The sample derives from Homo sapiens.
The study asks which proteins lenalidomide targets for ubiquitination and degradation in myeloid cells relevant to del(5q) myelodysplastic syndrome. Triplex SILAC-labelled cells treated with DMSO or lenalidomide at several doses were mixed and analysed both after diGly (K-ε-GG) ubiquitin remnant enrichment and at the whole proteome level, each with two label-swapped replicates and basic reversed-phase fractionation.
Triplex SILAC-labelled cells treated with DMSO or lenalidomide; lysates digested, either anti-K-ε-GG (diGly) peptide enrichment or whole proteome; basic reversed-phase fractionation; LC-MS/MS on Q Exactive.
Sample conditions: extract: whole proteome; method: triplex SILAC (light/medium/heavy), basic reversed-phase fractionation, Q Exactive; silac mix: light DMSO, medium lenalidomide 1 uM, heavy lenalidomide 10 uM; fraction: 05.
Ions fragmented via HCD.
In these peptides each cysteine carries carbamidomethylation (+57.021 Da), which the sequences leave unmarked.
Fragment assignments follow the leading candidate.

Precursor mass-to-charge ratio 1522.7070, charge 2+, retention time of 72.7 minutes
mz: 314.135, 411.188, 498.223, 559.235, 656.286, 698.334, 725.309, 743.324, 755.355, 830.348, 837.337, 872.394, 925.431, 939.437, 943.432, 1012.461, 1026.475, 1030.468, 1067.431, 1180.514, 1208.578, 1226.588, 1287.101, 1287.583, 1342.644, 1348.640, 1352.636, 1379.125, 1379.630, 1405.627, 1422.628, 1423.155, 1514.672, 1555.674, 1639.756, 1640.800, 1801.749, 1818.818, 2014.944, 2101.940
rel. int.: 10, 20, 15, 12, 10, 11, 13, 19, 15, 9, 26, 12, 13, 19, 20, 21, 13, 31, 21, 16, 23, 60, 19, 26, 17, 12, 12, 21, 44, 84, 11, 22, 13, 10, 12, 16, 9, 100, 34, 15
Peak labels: [(837.337, "y7"), (1067.431, "y9"), (1180.514, "y10"), (1405.627, "y12"), (1818.818, "y16"), (2014.944, "y18"), (2101.940, "y19"), (1287.101, "y24 2+"), (1379.125, "y26 2+"), (1422.628, "y27 2+"), (698.334, "b7"), (872.394, "b9"), (943.432, "b10"), (1030.468, "b11"), (1226.588, "b13"), (1639.756, "b17"), (925.431, "b10-H2O"), (1012.461, "b11-H2O"), (1208.578, "b13-H2O"), (314.135, "internal-SPE"), (411.188, "internal-PSPE"), (559.235, "internal-PESSAS"), (1379.630, "y26 2+ iso1")]
First choice: SLSPSPESSASPVPSTQPQLTEGSHFMCV
ID confidence: strong
Chemical formula: C129H202N34O47S2; Theoretical neutral mass: 3043.3903 Da; Bonds covered: 12 of 28; Measured neutral mass: 3043.399 Da; Residues whose order the peaks leave open: S1-L2, P4-S5, P6-E7, P12-V13, P14-Q17, P18-Q19, T21-E22, G23-V29